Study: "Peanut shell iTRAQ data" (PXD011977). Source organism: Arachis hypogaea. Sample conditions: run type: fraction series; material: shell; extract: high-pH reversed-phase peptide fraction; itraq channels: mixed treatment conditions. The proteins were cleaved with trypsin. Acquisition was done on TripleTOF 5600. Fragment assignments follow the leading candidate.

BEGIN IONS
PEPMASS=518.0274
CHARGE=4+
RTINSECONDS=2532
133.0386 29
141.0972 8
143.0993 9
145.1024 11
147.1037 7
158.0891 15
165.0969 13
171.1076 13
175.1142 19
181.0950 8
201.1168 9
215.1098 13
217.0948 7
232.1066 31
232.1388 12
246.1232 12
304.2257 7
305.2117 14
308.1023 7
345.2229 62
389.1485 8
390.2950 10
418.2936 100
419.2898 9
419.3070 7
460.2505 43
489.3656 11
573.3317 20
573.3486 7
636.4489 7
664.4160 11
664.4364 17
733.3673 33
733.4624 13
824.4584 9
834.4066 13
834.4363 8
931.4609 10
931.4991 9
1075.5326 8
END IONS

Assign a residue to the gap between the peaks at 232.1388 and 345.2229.
Gap: 113.0841 | Match: leucine or isoleucine (L/I) | Residue mass: 113.0841

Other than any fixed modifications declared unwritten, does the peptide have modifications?
Yes, it carries an iTRAQ 8-plex tag on the N-terminus, carbamidomethylation on C4 and carbamidomethylation on C11.

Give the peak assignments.
mz,ion
158.0891,y(1)-NH3
215.1098,y(2)-NH3
232.1388,y(2)
305.2117,cleaved tag
308.1023,int FC[Carbamidomethyl]
345.2229,y(3)
389.1485,int C[Carbamidomethyl]LD
390.2950,a(1)
418.2936,b(1)
460.2505,y(4)
489.3656,a(2)
573.3317,y(5)
664.4364,b(3)
733.3673,y(6)
824.4584,b(4)
834.4066,y(7)
931.4609,y(8)

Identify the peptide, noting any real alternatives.
[iTRAQ8plex]-LVFC[Carbamidomethyl]VAGSPTC[Carbamidomethyl]LDIGR
ID confidence: very high, 99%
Next best: none

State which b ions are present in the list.
b1, b3 and b4.

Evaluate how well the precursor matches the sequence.
The m/z should be 518.0261 in theory, so the error is +2.5 ppm.

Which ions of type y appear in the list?
y2, y3, y4, y5, y6, y7 and y8.

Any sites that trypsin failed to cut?
No missed cleavages.